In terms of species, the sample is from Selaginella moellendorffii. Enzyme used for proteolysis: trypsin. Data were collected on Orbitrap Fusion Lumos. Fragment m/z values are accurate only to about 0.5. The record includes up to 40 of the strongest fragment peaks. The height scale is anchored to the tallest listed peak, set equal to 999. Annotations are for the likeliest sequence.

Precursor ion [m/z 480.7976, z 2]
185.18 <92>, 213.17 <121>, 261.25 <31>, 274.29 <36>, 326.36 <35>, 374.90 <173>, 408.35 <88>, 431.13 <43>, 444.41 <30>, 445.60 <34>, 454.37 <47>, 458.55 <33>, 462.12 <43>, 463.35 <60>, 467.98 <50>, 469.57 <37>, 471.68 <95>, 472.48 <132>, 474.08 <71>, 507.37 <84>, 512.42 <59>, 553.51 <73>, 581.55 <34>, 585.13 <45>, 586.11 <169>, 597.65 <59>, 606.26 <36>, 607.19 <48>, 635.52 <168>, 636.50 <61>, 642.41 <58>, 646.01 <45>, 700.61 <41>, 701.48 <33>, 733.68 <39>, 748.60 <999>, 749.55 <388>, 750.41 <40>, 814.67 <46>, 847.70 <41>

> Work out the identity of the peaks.
a2 185.18, b2 213.17, y2 261.25, b3 326.36, y6^2 374.90, y3 408.35, b4 454.37, p-H2O^2 471.68, y4 507.37, b5 553.51, y5 635.52, y5 iso1 636.50, b6 700.61, y6 748.60, y6 iso1 749.55, b7 814.67, y7 847.70

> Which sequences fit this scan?
LVLQVFNK
Reliability: 99%

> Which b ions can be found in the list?
b2, b3, b4, b5, b6 and b7.

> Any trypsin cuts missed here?
None were missed.

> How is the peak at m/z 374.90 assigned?
The m/z 374.90 peak is y6^2, meaning the last 6 residues (LQVFNK), charge 2+.

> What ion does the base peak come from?
At m/z 748.60: y6, corresponding to the last 6 residues (LQVFNK), charge 1+.